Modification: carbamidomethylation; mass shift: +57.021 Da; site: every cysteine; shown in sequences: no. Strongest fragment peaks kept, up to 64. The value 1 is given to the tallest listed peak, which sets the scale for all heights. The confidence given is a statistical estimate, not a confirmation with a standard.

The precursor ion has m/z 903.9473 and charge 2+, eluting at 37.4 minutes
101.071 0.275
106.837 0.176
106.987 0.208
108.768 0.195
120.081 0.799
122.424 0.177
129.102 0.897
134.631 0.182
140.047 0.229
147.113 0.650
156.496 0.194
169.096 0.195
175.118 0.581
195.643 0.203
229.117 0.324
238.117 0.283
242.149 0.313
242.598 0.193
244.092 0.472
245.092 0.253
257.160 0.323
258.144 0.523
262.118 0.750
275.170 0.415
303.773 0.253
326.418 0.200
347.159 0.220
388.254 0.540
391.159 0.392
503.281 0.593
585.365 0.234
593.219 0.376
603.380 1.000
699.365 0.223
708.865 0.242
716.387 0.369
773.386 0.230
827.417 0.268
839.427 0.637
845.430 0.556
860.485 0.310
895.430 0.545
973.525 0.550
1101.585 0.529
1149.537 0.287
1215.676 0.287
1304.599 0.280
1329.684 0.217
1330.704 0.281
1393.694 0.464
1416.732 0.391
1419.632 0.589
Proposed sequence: FNESDLQKENVDLQK
Confidence: 99%
Could also be: none in contention
Formula: C77H123N21O29; Calculated monoisotopic mass: 1805.8796 Da; Error: +0.3 ppm; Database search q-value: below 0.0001; Measured neutral mass: 1805.880 Da; Residues whose order the peaks leave open: F1-N2, N10-V11
What each peak is: 101.071 [Q immonium], 120.081 [F immonium], 129.102 [y1-H2O], 147.113 [y1], 229.117 [internal DL], 242.149 [internal LQ], 244.092 [internal NE], 245.092 [b2-NH3], 257.160 [y2-H2O], 258.144 [y2-NH3], 262.118 [b2], 275.170 [y2], 388.254 [y3], 391.159 [b3], 503.281 [y4], 593.219 [b5], 699.365 [y6-NH3], 708.865 [y12²⁺], 716.387 [y6], 773.386 [y13²⁺], 827.417 [y7-H2O], 845.430 [y7], 895.430 [parent-NH3²⁺], 973.525 [y8], 1101.585 [y9], 1304.599 [b11], 1329.684 [y11], 1416.732 [y12], 1419.632 [b12]

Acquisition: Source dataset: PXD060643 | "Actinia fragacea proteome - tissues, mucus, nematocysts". Organism of origin: Actinia fragacea. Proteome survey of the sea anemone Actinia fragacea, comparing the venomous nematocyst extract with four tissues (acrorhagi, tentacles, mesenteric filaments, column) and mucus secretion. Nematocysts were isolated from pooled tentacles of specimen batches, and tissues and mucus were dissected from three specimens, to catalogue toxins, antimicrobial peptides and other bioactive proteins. The enzyme used for digestion was trypsin. MS used: Q Exactive HF.